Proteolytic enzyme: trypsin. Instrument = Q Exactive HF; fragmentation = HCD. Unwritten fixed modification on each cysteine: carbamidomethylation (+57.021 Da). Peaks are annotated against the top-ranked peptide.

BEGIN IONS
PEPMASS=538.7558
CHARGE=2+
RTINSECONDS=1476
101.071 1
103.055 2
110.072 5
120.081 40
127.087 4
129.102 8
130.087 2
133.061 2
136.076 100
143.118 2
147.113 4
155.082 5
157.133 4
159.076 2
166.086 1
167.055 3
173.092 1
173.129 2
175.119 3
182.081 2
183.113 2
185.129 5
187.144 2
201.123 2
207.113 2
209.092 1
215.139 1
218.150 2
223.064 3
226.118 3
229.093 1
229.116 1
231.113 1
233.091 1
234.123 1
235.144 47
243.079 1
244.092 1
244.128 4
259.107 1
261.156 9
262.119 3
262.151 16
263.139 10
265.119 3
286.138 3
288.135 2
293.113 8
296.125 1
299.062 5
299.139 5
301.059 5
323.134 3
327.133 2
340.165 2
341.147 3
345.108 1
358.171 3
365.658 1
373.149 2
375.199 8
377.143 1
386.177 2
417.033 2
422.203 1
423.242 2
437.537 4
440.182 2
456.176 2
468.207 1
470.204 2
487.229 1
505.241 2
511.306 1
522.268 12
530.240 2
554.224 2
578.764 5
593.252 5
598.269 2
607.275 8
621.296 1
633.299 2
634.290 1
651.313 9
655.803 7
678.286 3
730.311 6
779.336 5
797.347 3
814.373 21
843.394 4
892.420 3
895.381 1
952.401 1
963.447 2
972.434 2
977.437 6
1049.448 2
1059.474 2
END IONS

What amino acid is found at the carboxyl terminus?
Lysine, K.

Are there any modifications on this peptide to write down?
No, there is none to report.

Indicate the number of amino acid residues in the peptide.
8 residues in total.

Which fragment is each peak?
- y1, 147.113
- y2, 261.156
- y3, 375.199
- y4, 522.268
- y5, 651.313
- y6, 814.373
- y7, 977.437
- b2, 263.139
- y1-H2O, 129.102
- y1-NH3, 130.087
- y2-NH3, 244.128
- y3-NH3, 358.171
- y4-NH3, 505.241
- y5-H2O, 633.299
- y6-NH3, 797.347
- a2, 235.144
- precursor-NH3^2, 530.240
- internal-NN, 229.093
- internal-FN-CO, 234.123
- internal-FN, 262.119
- internal-YE-CO, 265.119
- internal-YE, 293.113
- internal-YY-CO, 299.139
- internal-YY, 327.133
- internal-YEF, 440.182
- internal-YYE, 456.176
- internal-YEFN, 554.224
- imm F, 120.081
- imm Y, 136.076

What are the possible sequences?
VYYEFNNK [99%]
Another precursor seems to contribute: ASFPGPSELHSEDSR [z=3] - b2 159.076, y1 175.119, y2 262.151, y5 593.252, y6 730.311, y7 843.394, y8 972.434, y9 1059.474